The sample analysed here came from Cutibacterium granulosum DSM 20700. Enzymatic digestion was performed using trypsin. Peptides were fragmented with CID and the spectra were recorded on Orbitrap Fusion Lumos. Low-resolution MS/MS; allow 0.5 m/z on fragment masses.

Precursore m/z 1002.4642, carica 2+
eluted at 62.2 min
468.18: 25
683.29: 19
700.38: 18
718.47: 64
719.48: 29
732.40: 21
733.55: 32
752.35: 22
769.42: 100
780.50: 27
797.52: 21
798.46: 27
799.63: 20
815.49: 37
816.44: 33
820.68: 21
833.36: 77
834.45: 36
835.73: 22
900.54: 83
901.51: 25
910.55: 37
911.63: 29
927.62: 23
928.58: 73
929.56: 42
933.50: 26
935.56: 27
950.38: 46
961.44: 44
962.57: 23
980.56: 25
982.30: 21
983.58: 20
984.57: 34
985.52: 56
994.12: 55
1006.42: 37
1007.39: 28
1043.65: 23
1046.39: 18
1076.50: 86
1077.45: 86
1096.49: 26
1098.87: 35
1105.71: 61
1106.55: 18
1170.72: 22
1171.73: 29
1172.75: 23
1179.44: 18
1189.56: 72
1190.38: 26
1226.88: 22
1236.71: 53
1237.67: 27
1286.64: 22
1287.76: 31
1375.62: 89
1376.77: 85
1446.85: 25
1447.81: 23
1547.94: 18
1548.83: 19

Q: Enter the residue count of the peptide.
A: Residue count: 17.

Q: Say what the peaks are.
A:
718.47: y(6)
833.36: y(7)
961.44: y(8)
1076.50: y(9)
1189.56: y(10)
1375.62: y(11)
815.49: b(7)
928.58: b(8)
1043.65: b(9)
1171.73: b(10)
1286.64: b(11)
700.38: y(6)-H2O
797.52: b(7)-H2O
910.55: b(8)-H2O
719.48: y(6) iso1
834.45: y(7) iso1
929.56: b(8) iso1
962.57: y(8) iso1
1172.75: b(10) iso1
1190.38: y(10) iso1
1376.77: y(11) iso1

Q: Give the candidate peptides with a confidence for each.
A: IDEVTAWIDQDPDETTR (0.99)

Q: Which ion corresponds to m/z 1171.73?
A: m/z 1171.73 = b(10); the first 10 residues (IDEVTAWIDQ), charge 1+.